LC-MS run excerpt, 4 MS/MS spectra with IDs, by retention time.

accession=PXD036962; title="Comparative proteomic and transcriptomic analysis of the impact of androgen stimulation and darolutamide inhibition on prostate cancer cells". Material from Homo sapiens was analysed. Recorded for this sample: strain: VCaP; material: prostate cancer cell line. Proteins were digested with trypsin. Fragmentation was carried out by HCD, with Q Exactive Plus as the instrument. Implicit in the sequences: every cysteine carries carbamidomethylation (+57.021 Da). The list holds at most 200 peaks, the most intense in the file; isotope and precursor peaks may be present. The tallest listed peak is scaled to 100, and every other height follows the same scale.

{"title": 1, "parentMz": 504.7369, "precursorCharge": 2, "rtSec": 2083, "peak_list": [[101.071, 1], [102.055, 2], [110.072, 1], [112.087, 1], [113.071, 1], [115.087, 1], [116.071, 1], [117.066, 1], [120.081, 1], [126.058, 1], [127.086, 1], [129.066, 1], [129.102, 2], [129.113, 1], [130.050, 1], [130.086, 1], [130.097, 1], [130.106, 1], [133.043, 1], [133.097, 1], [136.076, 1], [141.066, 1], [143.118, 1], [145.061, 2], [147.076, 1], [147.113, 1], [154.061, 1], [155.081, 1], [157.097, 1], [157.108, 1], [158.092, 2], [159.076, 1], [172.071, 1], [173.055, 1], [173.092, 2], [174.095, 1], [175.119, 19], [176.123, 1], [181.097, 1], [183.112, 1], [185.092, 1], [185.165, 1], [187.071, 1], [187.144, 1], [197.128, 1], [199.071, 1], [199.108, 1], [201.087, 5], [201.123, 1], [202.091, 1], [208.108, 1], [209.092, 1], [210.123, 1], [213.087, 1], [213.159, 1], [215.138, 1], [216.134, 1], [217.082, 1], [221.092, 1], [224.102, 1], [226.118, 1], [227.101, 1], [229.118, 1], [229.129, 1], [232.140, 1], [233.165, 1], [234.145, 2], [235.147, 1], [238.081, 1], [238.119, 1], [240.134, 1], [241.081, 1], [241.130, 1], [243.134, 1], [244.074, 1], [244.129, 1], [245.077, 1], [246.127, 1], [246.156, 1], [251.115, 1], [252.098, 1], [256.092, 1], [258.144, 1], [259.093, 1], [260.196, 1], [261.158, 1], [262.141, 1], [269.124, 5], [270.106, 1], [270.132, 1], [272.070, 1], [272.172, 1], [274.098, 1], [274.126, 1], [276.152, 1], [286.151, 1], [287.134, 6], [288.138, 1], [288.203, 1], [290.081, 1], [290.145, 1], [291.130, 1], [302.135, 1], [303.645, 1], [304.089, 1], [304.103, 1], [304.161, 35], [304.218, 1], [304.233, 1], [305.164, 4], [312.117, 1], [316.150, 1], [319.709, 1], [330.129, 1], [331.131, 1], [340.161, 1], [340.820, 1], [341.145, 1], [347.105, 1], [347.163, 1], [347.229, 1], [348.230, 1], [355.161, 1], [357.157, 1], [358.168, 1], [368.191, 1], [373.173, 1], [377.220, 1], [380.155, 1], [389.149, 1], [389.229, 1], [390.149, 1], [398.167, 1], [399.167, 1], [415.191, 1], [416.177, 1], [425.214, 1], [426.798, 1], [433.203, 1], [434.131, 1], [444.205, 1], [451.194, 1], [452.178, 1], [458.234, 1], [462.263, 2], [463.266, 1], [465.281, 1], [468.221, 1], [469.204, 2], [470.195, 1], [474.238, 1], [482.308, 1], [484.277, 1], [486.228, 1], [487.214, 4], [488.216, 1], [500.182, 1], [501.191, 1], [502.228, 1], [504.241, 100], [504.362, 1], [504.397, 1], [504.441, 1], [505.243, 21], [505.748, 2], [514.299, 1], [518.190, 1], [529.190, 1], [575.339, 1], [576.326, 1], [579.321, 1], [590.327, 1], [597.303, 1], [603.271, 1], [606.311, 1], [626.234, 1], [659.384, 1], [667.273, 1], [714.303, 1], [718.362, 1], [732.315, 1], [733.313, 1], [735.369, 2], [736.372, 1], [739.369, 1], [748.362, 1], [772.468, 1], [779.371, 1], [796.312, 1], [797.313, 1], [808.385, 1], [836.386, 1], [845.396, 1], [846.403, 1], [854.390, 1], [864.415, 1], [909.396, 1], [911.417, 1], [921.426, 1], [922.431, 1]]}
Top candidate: SGECIDISK, probability 0.90
Explained intensity: 7%
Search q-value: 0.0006
Species: Homo sapiens
Interpreted peaks:
102.06: immonium E
117.07: a(2)
129.10: y(1)-18
130.09: y(1)-17
133.04: immonium C(cam)
145.06: b(2)
147.11: y(1)
216.13: y(2)-18
234.15: y(2)
235.15: y(2) isotope
256.09: b(3)-18
347.23: y(3)
348.23: y(3) isotope
368.19: y(6)^2
434.13: b(4)
575.34: y(5)
735.37: y(6)
736.37: y(6) isotope
846.40: y(7)-18
864.42: y(7)
921.43: y(8)
922.43: y(8) isotope

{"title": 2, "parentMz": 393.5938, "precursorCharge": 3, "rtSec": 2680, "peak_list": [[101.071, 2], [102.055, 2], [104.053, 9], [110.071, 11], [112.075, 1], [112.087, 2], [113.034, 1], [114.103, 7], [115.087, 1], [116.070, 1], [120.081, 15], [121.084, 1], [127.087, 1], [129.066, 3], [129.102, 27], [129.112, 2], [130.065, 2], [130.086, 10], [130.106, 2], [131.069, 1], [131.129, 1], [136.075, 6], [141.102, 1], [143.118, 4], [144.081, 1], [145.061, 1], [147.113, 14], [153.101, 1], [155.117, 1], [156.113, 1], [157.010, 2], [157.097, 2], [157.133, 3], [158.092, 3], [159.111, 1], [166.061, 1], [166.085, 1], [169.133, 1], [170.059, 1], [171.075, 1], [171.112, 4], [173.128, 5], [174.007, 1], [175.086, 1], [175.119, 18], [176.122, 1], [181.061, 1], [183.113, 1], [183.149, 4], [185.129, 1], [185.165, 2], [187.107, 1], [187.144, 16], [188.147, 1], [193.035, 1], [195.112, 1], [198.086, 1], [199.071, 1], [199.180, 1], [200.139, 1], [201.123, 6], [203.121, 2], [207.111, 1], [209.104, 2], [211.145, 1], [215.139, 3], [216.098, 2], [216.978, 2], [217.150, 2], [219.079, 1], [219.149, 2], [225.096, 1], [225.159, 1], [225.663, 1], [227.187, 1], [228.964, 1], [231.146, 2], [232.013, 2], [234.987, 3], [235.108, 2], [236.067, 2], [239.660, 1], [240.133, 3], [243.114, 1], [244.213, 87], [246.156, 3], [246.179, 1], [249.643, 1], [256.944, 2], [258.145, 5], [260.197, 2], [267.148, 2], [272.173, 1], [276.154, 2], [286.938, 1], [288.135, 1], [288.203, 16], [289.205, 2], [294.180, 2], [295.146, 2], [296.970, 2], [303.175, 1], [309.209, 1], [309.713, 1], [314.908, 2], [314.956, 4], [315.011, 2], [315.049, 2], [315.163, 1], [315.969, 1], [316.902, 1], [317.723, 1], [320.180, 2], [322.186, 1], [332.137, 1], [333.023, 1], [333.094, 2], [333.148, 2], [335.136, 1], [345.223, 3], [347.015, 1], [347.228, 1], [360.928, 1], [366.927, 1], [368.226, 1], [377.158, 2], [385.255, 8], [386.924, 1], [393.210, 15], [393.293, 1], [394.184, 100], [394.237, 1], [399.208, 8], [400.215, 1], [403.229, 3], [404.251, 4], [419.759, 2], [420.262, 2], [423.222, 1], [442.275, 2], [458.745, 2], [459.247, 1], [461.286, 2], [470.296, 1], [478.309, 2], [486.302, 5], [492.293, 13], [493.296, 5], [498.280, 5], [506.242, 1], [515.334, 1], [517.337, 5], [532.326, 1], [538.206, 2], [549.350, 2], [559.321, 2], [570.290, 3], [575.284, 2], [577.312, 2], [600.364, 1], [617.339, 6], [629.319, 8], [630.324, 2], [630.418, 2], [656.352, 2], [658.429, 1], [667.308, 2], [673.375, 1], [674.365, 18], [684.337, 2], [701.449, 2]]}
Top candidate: KLVHAIIGSLK, probability 0.90
Explained intensity: 14%
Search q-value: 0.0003
Species: Homo sapiens
Interpreted peaks:
110.07: immonium H
129.10: y(1)-18
130.09: y(1)-17
147.11: y(1)
225.16: b(2)-17
231.15: b(4)-17^2
239.66: b(4)^2
260.20: y(2)
347.23: y(3)
404.25: y(4)
419.76: y(8)^2
420.26: y(8)^2 isotope
461.29: b(4)-17
478.31: b(4)
517.34: y(5)
532.33: b(5)-17
549.35: b(5)
630.42: y(6)
701.45: y(7)

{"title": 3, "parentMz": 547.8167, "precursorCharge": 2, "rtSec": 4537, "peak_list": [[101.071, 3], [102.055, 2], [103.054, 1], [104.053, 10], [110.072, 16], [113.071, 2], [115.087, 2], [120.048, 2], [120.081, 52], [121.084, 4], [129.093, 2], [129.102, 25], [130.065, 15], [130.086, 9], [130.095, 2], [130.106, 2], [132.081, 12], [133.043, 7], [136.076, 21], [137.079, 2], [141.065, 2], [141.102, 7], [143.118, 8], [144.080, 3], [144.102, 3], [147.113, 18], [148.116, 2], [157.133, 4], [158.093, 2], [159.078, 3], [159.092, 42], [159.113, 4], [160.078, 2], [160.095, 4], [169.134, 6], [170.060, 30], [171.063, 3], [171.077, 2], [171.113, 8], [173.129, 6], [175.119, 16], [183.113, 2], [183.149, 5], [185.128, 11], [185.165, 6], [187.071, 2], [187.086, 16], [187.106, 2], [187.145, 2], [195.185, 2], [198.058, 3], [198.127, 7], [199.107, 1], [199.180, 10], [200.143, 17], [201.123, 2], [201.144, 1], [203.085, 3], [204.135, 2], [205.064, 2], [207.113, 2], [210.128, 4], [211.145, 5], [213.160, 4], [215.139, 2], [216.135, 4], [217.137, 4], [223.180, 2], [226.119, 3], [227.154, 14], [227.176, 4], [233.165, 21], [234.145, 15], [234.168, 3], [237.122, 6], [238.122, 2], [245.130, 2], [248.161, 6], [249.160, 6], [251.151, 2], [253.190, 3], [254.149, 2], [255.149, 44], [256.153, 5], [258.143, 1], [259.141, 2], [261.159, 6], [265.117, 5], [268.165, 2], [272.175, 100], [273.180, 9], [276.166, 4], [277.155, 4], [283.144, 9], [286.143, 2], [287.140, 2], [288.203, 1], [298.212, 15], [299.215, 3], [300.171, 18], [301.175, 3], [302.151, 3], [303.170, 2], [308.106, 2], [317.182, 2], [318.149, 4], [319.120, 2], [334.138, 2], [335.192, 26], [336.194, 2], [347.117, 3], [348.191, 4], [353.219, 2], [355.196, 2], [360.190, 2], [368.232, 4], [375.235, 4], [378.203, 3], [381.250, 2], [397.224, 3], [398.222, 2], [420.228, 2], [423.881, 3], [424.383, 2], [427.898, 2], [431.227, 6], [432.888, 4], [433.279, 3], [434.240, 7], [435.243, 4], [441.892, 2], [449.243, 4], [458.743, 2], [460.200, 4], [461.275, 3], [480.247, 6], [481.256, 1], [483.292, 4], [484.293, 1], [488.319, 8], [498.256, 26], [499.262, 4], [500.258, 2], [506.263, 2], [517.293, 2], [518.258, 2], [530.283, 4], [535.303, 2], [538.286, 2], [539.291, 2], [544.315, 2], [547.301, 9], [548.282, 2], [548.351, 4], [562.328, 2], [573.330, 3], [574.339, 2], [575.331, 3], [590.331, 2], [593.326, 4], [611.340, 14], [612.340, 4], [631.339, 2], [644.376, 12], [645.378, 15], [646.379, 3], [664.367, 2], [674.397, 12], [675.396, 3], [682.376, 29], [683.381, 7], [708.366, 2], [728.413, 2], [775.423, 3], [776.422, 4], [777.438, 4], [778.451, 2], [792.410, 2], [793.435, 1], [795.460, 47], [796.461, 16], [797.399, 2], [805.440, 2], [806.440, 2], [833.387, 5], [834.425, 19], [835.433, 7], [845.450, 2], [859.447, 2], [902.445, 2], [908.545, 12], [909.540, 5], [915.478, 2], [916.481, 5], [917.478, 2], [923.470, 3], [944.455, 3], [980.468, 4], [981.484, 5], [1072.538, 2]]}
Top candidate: WIIALYTSK, probability 0.99
Explained intensity: 39%
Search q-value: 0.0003
Species: Homo sapiens
Interpreted peaks:
129.10: y(1)-18
130.09: y(1)-17
136.08: immonium Y
137.08: immonium Y isotope
147.11: y(1)
148.12: y(1) isotope
159.09: immonium W
160.10: immonium W isotope
216.14: y(2)-18
234.15: y(2)
272.18: a(2)
273.18: a(2) isotope
298.21: int IIA
299.22: int IIA isotope
300.17: b(2)
301.18: b(2) isotope
317.18: y(3)-18
335.19: y(3)
336.19: y(3) isotope
348.19: int ALY
360.19: int LYT-18
378.20: int LYT
461.28: int IALY
480.25: y(4)-18
498.26: y(4)
499.26: y(4) isotope
593.33: y(5)-18
611.34: y(5)
612.34: y(5) isotope
664.37: y(6)-18
682.38: y(6)
683.38: y(6) isotope
795.46: y(7)
796.46: y(7) isotope
908.55: y(8)

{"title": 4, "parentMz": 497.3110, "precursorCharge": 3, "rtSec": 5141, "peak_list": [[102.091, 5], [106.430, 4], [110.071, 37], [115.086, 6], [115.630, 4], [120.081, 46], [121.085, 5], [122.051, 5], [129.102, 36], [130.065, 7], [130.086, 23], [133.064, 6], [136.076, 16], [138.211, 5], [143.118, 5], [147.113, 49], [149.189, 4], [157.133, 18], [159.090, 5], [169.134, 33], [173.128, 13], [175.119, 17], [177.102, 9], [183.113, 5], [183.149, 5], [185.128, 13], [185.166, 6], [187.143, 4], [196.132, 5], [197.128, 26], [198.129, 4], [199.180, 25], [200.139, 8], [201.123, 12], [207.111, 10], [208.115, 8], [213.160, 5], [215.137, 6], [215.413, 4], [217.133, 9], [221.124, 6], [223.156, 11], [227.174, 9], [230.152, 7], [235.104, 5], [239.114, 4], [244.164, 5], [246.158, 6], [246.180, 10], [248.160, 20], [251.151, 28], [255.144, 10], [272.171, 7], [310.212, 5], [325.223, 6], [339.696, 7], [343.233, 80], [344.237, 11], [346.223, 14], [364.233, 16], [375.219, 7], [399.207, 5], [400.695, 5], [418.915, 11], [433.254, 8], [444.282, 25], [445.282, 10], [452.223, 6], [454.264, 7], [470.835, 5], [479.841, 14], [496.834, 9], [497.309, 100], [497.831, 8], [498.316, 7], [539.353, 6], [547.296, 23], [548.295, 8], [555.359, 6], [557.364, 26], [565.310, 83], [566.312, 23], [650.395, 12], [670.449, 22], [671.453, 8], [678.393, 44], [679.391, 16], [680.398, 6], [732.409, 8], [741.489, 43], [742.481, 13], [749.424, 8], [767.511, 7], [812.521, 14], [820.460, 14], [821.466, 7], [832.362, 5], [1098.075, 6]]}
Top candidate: HLLSNLAAILTPVK, probability 0.99
Explained intensity: 72%
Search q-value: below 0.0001
Species: Homo sapiens
Interpreted peaks:
110.07: immonium H
129.10: y(1)-18
130.09: y(1)-17
147.11: y(1)
157.13: int LA-28
169.13: int PV-28
173.13: int LS-28
183.11: int LS-18
185.13: int LA
187.14: int LT-28
197.13: int PV
199.18: int LL-28
201.12: int LS
215.14: int LT
217.13: b(4)-18^2
223.16: a(2)
227.17: int LL
246.18: y(2)
251.15: b(2)
325.22: y(3)-18
339.70: b(6)^2
343.23: y(3)
344.24: y(3) isotope
346.22: b(3)-18
364.23: b(3)
375.22: b(7)^2
433.25: b(4)-18
444.28: y(4)
445.28: y(4) isotope
497.31: parent^3
539.35: y(5)-18
547.30: b(5)-18
548.30: b(5)-18 isotope
557.36: y(5)
565.31: b(5)
566.31: b(5) isotope
650.40: a(6)
670.45: y(6)
671.45: y(6) isotope
678.39: b(6)
679.39: b(6) isotope
680.40: b(6) 2nd isotope
732.41: b(7)-17
741.49: y(7)
749.42: b(7)
812.52: y(8)
820.46: b(8)
821.47: b(8) isotope